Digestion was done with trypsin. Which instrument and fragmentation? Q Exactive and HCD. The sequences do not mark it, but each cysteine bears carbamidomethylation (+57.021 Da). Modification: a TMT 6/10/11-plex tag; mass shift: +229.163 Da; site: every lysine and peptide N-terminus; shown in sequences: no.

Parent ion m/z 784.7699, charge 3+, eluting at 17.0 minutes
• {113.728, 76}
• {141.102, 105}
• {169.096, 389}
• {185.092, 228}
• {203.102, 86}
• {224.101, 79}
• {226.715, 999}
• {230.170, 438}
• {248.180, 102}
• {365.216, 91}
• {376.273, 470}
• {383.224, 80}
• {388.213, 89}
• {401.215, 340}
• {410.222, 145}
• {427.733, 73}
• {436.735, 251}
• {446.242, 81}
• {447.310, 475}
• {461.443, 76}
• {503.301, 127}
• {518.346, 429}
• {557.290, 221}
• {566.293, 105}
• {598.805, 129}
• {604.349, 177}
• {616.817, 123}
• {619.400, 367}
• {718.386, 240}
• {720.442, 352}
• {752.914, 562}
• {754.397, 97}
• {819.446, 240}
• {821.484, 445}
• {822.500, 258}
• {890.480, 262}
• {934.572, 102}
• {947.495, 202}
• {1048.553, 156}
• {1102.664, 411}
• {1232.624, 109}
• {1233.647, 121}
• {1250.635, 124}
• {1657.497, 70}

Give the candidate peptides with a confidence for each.
* TTATNTAGTTTPAITTTAAK (99%)

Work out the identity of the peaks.
internal PA-CO at 141.102; internal PA at 169.096; internal TT-H2O at 185.092; internal TT at 203.102; intact tag at 230.170; y1 at 376.273; internal TPAI at 383.224; y2 at 447.310; b3 at 503.301; y3 at 518.346; b4 at 604.349; y4 at 619.400; b5 at 718.386; y5 at 720.442; b6 at 819.446; y6 at 821.484; y6 isotope at 822.500; b7 at 890.480; y7 at 934.572; b8 at 947.495; b9 at 1048.553; y9 at 1102.664; b11-H2O at 1232.624; b11-H2O isotope at 1233.647; b11 at 1250.635

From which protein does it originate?
NAD(P)H dehydrogenase (quinone) (AXX17_At4g41850, A0A178V404), residues 49 to 68; number of other genes with the same peptide: 1.

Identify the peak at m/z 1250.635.
What appears at m/z 1250.635 is b11, namely the first 11 residues (TTATNTAGTTT), charge 1+.